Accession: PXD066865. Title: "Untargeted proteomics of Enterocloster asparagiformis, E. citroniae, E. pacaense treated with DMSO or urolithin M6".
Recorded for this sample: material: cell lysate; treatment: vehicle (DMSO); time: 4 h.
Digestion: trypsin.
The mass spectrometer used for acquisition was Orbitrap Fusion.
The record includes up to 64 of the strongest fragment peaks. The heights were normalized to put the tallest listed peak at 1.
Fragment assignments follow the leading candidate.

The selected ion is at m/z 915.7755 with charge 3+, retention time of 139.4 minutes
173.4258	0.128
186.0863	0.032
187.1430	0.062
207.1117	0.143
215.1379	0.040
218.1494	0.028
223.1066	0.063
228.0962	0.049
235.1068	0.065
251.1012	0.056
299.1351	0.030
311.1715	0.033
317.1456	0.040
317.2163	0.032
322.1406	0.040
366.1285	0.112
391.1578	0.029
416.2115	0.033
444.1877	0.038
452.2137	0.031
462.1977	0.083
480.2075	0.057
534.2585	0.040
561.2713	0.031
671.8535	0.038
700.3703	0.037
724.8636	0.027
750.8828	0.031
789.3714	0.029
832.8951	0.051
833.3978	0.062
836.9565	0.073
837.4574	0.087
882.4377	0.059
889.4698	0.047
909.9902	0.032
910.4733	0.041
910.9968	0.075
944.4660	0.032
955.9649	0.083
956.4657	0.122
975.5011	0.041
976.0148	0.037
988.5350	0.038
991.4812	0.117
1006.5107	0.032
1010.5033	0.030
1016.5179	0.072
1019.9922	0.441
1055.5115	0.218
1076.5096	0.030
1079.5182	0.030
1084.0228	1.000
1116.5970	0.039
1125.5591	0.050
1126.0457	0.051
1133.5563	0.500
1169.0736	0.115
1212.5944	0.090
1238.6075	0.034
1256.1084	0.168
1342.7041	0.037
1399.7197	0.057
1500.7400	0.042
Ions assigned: 1016.5179 is y8 | 724.8636 is y12 2+ | 832.8951 is y14 2+ +SE | 882.4377 is y15 2+ +V | 955.9649 is y16 2+ +F | 991.4812 is y17 2+ +A | 1019.9922 is y18 2+ +G | 1055.5115 is y19 2+ +A | 1084.0228 is y20 2+ +G | 1133.5563 is y21 2+ +V | 1169.0736 is y22 2+ +A | 1212.5944 is y23 2+ +S | 1256.1084 is y24 2+ +S | 235.1068 is b2 +AY | 322.1406 is b3 +S | 480.2075 is b5 +SA | 391.1578 is b4-H2O | 462.1977 is b5-H2O | 561.2713 is b6-H2O | 207.1117 is a2 | 452.2137 is a5 | 186.0863 is GAG internal | 223.1066 is YS-CO internal | 251.1012 is YS internal | 833.3978 is y14 2+ 13C | 956.4657 is y16 2+ 13C
Rank 1: AYSSAVGAGAFVSEIFGDEAEELRNR - 99%
Modified residues: none | Precursor error: +0.2 ppm | Explained intensity: 68% | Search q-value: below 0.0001 | Source protein: Adenylosuccinate synthetase (purA, A0ABV1D9N7) | Location: 266-291 | Stretches of unproven order: A1-Y2, S13-E14, I15-D18, E19-R26